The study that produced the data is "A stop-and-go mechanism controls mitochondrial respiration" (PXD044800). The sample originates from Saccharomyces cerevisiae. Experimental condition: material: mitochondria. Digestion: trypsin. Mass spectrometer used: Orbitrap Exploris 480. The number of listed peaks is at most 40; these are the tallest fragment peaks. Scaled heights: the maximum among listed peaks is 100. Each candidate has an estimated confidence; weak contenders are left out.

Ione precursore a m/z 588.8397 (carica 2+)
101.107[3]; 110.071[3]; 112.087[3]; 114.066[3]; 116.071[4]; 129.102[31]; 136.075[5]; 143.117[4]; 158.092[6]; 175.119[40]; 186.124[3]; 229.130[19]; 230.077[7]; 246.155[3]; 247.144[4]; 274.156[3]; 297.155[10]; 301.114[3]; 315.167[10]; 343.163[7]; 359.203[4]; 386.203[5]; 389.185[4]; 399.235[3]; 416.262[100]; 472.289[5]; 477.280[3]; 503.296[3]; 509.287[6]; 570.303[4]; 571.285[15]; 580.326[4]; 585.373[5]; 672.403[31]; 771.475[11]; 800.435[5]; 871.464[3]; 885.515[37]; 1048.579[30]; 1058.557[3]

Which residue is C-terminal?
Arginine, symbol R.

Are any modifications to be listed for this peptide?
No, nothing to report.

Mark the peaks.
  175.119 y1+
  359.203 y3+
  472.289 y4+
  585.373 y5+
  672.403 y6+
  771.475 y7+
  885.515 y8+
  1048.579 y9+
  158.092 y1-NH3+
  274.156 b2-H2O+
  389.185 b3-NH3+
  101.107 a1+
  580.326 parent-NH3++
  112.087 R-NH3 immonium
  136.075 Y immonium

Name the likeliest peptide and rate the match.
KYNVSIISPR
Assignment confidence: confident, 99%